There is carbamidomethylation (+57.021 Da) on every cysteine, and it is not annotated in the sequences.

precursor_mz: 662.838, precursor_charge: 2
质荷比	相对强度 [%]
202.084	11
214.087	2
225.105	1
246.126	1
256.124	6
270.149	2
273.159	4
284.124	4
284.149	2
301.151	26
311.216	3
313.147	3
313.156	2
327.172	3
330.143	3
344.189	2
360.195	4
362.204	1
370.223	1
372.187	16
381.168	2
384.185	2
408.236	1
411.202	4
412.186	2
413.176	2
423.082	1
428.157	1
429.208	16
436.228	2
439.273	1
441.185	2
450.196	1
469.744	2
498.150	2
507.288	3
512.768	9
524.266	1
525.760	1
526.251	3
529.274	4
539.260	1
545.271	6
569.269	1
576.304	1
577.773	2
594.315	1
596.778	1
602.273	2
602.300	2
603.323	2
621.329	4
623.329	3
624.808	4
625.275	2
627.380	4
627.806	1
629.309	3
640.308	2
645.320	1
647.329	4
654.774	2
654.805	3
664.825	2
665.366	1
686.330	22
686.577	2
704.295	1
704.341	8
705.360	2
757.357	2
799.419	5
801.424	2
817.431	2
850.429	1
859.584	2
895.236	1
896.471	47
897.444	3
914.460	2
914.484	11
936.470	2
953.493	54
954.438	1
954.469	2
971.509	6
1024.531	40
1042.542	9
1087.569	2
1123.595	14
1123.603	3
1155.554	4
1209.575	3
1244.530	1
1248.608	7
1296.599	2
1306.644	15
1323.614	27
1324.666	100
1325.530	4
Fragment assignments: no ion series assigned
Candidate peptides: no reliable match

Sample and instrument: Sample from Akkermansia muciniphila ATCC BAA-835. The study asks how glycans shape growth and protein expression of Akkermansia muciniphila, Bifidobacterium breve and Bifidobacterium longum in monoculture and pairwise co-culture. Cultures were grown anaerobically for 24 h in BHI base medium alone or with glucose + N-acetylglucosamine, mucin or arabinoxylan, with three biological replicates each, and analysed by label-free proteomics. The sample: strain: ATCC BAA-835; treatment: monoculture; medium: BHI base medium; material: cell pellet; time: 24 h. Proteolysis: trypsin. These spectra were measured on timsTOF Pro.